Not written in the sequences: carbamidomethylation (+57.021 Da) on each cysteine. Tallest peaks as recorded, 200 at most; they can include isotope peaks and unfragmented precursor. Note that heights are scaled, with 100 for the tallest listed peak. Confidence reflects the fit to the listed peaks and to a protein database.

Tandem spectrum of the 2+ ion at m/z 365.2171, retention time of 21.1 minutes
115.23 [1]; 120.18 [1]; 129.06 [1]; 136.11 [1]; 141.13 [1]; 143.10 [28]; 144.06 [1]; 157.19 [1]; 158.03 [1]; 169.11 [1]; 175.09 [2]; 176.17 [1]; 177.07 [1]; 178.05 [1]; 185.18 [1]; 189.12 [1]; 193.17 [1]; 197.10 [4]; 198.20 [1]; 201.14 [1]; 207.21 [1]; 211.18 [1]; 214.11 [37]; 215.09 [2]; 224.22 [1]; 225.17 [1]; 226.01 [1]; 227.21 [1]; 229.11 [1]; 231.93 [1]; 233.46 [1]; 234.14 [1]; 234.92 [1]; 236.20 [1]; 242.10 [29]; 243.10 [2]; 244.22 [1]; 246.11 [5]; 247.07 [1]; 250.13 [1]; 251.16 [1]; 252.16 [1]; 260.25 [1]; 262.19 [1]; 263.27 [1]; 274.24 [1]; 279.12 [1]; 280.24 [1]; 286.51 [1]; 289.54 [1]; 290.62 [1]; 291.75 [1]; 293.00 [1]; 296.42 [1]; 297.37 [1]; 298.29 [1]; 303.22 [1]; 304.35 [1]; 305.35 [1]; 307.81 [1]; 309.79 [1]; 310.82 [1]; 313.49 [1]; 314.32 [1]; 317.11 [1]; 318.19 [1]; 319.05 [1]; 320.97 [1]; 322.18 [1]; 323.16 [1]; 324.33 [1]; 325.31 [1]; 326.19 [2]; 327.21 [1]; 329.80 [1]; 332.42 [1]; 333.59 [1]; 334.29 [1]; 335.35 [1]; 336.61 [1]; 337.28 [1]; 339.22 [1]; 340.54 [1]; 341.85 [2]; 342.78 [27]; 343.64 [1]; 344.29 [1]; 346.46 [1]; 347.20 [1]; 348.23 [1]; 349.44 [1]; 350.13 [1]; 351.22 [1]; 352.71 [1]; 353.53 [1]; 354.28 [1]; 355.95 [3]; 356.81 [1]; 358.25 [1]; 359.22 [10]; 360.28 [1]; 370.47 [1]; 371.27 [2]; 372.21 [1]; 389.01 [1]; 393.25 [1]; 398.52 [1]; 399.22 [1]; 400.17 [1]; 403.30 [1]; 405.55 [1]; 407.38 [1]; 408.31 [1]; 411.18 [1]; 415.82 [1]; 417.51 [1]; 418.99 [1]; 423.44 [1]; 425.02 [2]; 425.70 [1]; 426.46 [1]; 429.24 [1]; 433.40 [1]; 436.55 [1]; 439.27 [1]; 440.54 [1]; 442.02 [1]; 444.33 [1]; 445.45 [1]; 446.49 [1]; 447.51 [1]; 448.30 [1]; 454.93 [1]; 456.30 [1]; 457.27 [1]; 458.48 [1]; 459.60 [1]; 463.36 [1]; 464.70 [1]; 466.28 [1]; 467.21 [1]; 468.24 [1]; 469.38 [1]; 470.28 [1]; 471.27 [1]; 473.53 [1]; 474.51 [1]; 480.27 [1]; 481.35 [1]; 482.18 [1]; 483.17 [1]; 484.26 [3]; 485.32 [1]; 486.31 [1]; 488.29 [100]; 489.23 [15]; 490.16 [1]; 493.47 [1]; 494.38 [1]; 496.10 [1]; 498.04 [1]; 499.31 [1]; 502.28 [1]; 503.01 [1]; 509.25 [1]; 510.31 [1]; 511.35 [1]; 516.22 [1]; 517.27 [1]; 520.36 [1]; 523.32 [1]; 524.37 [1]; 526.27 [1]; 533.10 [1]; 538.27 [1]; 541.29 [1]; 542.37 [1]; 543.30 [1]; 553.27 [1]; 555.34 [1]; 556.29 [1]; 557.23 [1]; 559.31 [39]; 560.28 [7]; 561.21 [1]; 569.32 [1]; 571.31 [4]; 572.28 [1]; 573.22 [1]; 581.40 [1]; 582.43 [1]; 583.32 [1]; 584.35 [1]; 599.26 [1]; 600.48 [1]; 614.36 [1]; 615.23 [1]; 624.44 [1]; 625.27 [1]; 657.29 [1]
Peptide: LAGELAR
Assignment confidence: 0.75
Not ruled out: LGAELAR (0.20)
The order of two neighbouring residues is in doubt.
Fragment assignments, taking the likeliest candidate: 175.09: y1; 214.11: a3; 242.10: b3; 246.11: y2; 359.22: y3; 360.28: y3 13C; 371.27: b4; 372.21: b4 13C; 484.26: b5; 485.32: b5 13C; 488.29: y4; 489.23: y4 13C

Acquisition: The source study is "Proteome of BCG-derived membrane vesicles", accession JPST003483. The analysed material came from Mycobacterium tuberculosis variant bovis BCG. The sample: strain: BCG; material: membrane vesicles; extract: SDS-PAGE in-gel tryptic digest. Protease: trypsin. For these measurements the instrument was LTQ Orbitrap Velos Pro. Low-resolution MS/MS; allow 0.5 m/z on fragment masses.